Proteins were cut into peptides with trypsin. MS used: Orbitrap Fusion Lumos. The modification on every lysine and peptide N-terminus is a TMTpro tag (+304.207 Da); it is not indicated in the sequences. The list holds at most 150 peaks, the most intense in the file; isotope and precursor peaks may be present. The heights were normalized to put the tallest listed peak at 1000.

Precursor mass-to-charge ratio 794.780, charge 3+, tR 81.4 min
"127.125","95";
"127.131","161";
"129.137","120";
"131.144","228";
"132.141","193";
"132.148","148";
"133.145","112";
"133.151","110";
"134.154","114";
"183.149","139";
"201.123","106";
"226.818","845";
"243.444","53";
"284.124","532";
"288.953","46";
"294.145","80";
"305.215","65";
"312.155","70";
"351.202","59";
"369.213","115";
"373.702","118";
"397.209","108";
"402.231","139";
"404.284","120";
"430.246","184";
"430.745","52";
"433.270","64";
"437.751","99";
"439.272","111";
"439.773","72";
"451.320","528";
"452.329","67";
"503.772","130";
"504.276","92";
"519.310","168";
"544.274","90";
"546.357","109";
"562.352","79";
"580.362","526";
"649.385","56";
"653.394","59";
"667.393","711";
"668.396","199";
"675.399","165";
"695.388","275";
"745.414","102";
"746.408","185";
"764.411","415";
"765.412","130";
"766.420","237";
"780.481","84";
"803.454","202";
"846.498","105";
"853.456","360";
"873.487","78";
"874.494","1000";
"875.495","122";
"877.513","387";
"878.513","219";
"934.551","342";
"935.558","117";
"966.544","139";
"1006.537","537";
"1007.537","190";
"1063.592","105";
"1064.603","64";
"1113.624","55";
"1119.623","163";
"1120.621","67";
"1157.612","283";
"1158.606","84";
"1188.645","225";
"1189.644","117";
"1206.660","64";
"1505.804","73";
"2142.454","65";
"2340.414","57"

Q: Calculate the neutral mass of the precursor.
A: Subtract 1.00728 from the m/z and multiply the result by 3: 2381.318 Da.

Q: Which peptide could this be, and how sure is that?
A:
1. VN(+0.98)GSTIEISLEGPISEK (confidence 99%)

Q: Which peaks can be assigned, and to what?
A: 127.125 (tag reporter), 127.131 (tag reporter), 129.137 (tag reporter), 131.144 (tag reporter), 132.141 (tag reporter), 132.148 (tag reporter), 133.145 (tag reporter), 133.151 (tag reporter), 134.154 (tag reporter), 284.124 (internal EGP), 305.215 (intact tag), 397.209 (internal LEGP), 404.284 (b1), 439.272 (y5++), 439.773 (y5++ M+1), 451.320 (y1), 519.310 (b2), 562.352 (y2-H2O), 580.362 (y2), 649.385 (y3-H2O), 667.393 (y3), 668.396 (y3 M+1), 746.408 (b5-H2O), 764.411 (b5), 765.412 (b5 M+1), 780.481 (y4), 934.551 (y6), 935.558 (y6 M+1), 1006.537 (b7), 1007.537 (b7 M+1), 1063.592 (y7), 1064.603 (y7 M+1), 1119.623 (b8), 1120.621 (b8 M+1), 1188.645 (b9-H2O), 1189.644 (b9-H2O M+1), 1206.660 (b9), 1505.804 (b12)

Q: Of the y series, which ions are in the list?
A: y1, y2, y3, y4, y5, y6 and y7.